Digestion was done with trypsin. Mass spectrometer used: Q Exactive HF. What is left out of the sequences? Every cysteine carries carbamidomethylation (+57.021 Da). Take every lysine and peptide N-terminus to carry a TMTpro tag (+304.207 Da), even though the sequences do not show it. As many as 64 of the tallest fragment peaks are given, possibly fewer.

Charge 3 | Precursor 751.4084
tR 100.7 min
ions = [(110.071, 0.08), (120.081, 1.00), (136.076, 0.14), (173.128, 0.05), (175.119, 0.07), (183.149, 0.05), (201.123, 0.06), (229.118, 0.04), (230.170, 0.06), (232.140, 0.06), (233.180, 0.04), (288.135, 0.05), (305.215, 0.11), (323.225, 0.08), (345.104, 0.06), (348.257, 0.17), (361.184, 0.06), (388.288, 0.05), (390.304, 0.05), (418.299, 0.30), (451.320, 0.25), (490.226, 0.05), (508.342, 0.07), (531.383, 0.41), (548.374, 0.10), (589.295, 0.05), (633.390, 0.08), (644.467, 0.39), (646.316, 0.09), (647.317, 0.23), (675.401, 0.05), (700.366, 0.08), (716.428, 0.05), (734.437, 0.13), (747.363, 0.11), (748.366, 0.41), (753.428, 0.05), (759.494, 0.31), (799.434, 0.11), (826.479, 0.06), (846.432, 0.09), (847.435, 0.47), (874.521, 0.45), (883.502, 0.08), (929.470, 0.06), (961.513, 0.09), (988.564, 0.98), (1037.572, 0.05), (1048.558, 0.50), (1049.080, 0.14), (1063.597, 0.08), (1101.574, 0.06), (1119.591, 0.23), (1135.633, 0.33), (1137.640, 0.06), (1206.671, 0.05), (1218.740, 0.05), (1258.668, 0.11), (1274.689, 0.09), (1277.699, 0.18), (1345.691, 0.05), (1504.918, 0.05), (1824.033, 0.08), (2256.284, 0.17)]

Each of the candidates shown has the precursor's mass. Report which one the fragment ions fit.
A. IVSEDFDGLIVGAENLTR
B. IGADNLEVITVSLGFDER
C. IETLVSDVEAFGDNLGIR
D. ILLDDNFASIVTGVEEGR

Choose D, ILLDDNFASIVTGVEEGR. Number of matched b and y ions: 2 for A, 2 for B, 2 for C and 16 for D.

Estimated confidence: firm, 99%
What each peak is:
m/z 120.081: imm(F)
m/z 988.564: b_6
m/z 874.521: b_5
m/z 531.383: b_2
m/z 644.467: b_3
m/z 1135.633: b_7
m/z 759.494: b_4
m/z 418.299: b_1
m/z 747.363: y_7
m/z 305.215: cleaved tag
m/z 846.432: y_8
m/z 646.316: y_6
m/z 175.119: y_1
m/z 361.184: y_3
m/z 345.104: internal DDN
m/z 201.123: internal SI
m/z 232.140: y_2
m/z 1206.671: b_8
m/z 490.226: y_4
m/z 173.128: internal SI-CO
m/z 589.295: y_5
m/z 390.304: a_1
m/z 229.118: internal LD